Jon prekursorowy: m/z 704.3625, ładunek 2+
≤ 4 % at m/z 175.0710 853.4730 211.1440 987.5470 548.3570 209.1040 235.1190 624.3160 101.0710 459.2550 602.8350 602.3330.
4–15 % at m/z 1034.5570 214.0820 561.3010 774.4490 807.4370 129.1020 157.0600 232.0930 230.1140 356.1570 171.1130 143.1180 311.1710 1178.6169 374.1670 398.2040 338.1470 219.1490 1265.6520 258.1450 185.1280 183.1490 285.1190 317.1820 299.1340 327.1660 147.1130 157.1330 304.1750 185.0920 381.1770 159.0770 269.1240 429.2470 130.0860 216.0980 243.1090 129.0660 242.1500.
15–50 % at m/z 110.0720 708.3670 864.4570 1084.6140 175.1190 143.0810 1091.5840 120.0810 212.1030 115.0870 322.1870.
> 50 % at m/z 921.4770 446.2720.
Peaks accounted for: 175.1190 y1 | 446.2720 y4 | 561.3010 y5 | 708.3670 y6 | 807.4370 y7 | 864.4570 y8 | 921.4770 y9 | 1034.5570 y10 | 1091.5840 y11 | 1178.6169 y12 | 1265.6520 y13 | 143.0810 b2 | 230.1140 b3 | 374.1670 b5 | 429.2470 y4-NH3 | 624.3160 y13-H2O(2+) | 212.1030 b3-H2O | 299.1340 b4-H2O | 356.1570 b5-H2O | 115.0870 a2 | 143.1180 internal-GL-CO | 157.0600 internal-SS-H2O | 159.0770 internal-AS | 171.1130 internal-GL | 175.0710 internal-SS | 214.0820 internal-SSG-H2O | 232.0930 internal-SSG | 258.1450 internal-SGL | 120.0810 immonium F
Proposed sequence: AASSGLGGVFDGTLR
Assignment confidence: almost certain, 99%
Chemical formula: C60H98N18O21
Monoisotopic mass: 1406.7154 Da
Bond coverage: 11 of 14
Species: Neurospora crassa
Precursor neutral mass: 1406.710 Da
Order not shown by the fragments: G12-L14

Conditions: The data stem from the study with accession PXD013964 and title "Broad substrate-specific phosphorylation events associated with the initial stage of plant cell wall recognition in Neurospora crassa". The sample was sourced from Neurospora crassa. Recorded for this sample: strain: FGSC 2489; genotype: wild type; medium: Vogel's salts, pre-grown on 2% sucrose; treatment: glucomannodextrins; dose: 2 mM; time: 2 minute. Protease: trypsin. Acquired on Q Exactive.